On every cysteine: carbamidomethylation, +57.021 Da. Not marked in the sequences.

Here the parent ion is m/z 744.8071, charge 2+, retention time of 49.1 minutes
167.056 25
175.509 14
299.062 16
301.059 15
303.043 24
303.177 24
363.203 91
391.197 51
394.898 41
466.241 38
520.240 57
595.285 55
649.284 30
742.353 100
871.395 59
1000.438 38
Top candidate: [Gln->pyro-Glu]-QIS[Phospho]PEEFEYQR (99%)
Formula: C63H90N15O25P; Precursor mass error: +1.8 ppm; Matched intensity: 67%; Bonds covered: 6 of 10; Measured neutral mass: 1487.600 Da
What each peak is:
y2	303.177
y3	466.241
y4	595.285
y5	742.353
y6	871.395
y7	1000.438
b4-98	391.197
b5-98	520.240
b6-98	649.284

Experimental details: Organism(s): Homo sapiens. Recorded for this sample: strain: U2OS; material: cells; genotype: stable HA-RelA expression; treatment: etoposide; dose: 50 µM; time: 120 min; medium: DMEM with 10% FBS; extract: anti-HA RelA immunoprecipitation, TiO2 phosphopeptide enrichment. Proteins were cut into peptides with trypsin. Mass spectrometer Q Exactive HF, fragmentation HCD.